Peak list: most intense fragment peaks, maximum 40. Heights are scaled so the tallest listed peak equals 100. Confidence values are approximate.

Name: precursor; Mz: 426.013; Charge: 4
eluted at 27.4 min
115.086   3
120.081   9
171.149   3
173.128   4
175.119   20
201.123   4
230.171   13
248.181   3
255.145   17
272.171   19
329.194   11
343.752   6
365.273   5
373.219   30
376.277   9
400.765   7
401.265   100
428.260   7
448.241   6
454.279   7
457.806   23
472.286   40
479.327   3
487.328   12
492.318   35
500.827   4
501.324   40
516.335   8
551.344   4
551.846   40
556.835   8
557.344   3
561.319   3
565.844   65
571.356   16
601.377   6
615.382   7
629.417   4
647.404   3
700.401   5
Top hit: [TMT6plex]-VK[TMT6plex]DISEVVTPR [0.99]
Mods: a TMT 6/10/11-plex tag on the N-terminus and a TMT 6/10/11-plex tag on K2; Chemical formula: C70[13C]8H135N17[15N]2O22; Explained intensity: 75%; Bonds covered: 9 of 10; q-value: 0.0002; Protein: Complement factor B (CFB, P00751); Measured neutral mass: 1700.023 Da; Order taken from the database: V1-K2
Annotation: 173.128 = internal-IS-CO, 175.119 = y1, 201.123 = internal-IS, 230.171 = whole tag, 255.145 = y2-NH3, 272.171 = y2, 343.752 = b2^2, 373.219 = y3, 401.265 = b3^2, 454.279 = y4-H2O, 457.806 = b4^2, 472.286 = y4, 492.318 = b5-H2O^2, 501.324 = b5^2, 556.835 = b6-H2O^2, 565.844 = b6^2, 571.356 = y5, 615.382 = b7^2, 700.401 = y6

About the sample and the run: The analysed material came from Homo sapiens. The sample: material: vitreous humor. Proteolysis was carried out with trypsin. Fragmentation by HCD; spectra measured on Orbitrap Exploris 480.